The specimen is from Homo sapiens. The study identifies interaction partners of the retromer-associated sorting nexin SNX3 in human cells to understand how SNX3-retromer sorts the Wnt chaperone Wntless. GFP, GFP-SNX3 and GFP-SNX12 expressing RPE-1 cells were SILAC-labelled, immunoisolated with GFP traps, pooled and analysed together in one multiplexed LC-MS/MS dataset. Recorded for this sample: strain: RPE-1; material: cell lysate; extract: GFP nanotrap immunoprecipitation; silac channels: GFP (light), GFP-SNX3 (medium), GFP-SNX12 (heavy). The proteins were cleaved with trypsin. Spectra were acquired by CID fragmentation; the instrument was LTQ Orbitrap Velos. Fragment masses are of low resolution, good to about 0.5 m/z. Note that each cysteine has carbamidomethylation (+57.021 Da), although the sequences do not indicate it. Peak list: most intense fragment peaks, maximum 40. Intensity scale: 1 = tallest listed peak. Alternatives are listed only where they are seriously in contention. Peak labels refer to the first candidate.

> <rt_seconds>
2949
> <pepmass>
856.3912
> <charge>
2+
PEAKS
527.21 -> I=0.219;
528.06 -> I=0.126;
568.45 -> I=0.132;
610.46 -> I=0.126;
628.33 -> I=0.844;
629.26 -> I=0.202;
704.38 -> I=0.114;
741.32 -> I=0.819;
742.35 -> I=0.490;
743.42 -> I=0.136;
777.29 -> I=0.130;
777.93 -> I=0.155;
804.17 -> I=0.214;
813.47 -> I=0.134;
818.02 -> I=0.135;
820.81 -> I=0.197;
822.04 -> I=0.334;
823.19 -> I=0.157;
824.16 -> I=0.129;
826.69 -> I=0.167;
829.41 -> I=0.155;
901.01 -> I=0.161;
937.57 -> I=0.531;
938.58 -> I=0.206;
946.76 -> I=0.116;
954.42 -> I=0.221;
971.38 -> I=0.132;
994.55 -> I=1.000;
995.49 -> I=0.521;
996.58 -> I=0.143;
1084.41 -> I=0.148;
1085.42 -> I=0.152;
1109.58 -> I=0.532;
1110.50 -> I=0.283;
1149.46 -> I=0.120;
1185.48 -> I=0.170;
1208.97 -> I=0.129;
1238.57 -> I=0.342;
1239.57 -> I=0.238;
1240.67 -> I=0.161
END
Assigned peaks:
527.21  y4
628.33  y5
741.32  y6
937.57  y8
994.55  y9
1109.58  y10
1238.57  y11
777.29  y14 2+
971.38  b10
1084.41  b11
1185.48  b12
629.26  y5 isotope
742.35  y6 isotope
938.58  y8 isotope
995.49  y9 isotope
1110.50  y10 isotope
1239.57  y11 isotope
Top hit: SAGEEEDGPVLTDEQK[Label:13C(6)15N(2)] [99%]
Elemental formula: C63[13C]6H110N16[15N]2O32
Calculated monoisotopic mass: 1710.7676 Da
Observed mass: 1710.768 Da